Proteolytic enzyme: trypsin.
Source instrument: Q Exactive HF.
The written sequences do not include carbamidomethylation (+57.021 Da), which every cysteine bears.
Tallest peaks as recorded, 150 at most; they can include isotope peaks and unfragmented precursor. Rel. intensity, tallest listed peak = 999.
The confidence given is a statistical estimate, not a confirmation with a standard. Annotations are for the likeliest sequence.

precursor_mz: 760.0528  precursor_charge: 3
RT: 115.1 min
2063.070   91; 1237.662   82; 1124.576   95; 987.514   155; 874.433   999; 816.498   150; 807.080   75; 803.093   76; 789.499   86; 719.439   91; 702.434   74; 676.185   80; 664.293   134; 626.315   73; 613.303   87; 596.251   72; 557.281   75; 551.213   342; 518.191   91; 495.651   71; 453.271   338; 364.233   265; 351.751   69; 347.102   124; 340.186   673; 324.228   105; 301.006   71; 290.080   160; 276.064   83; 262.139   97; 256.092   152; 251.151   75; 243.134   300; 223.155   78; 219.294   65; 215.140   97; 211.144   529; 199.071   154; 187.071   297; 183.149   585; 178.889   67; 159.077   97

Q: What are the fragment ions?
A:
y(2)+ +DK: 262.139
y(4)+ +CE: 551.213
y(5)+ +L: 664.293
y(7)+ +PL: 874.433
y(8)+ +L: 987.514
y(9)+ +H: 1124.576
y(10)+ +L: 1237.662
b(2)+ +AD: 187.071
b(3)+ +C: 347.102
a(2)+: 159.077
internal-LPL: 324.228
internal-EPI: 340.186
internal-LLH: 364.233
internal-PIEI: 453.271
internal-LCED: 518.191
internal-PLLCE: 613.303

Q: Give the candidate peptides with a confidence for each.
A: ADCEPIEILLHLPLLCEDK - near certain

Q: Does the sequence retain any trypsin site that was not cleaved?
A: The peptide contains none.

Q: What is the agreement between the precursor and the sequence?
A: The error is -0.8 ppm, given a calculated m/z of 760.0534.

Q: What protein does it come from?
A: 13 kDa ribonucleoprotein-associated protein (SNU13, P39990), residues 56 to 74.